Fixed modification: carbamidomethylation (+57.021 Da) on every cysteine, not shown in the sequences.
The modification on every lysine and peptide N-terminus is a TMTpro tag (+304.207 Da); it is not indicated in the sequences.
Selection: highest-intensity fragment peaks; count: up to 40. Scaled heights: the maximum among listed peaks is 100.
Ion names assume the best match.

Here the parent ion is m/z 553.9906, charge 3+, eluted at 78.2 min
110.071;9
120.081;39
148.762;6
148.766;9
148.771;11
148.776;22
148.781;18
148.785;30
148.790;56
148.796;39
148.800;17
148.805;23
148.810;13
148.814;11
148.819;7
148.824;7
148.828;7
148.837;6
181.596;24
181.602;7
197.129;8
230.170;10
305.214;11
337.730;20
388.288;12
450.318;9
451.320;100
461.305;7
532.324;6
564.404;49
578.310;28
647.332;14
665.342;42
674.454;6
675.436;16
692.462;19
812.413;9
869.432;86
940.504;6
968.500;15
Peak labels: 451.320 is y1 +K | 564.404 is y2 +I | 692.462 is y3 +Q | 578.310 is b3 +GTD | 665.342 is b4 +S | 812.413 is b5 +F | 869.432 is b6 +G | 968.500 is b7 +V | 674.454 is y3-H2O | 675.436 is y3-NH3 | 647.332 is b4-H2O | 940.504 is a7 | 120.081 is imm. F | 305.214 is tag ion
Matches:
#1 GTDSFGVQIK	99%
Elemental formula: C62[13C]14H124N14[15N]4O22 | Share of listed intensity explained: 53% | Backbone bonds with an ion: 7 of 9 | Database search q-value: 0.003 | Organism: Mus musculus | Residues the ladder does not order: G1-D3

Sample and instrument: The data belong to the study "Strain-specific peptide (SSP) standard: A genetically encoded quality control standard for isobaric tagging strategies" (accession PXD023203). Sample organism: Mus musculus. Proteins were proteolysed with trypsin. Data were collected with HCD fragmentation on Orbitrap Eclipse.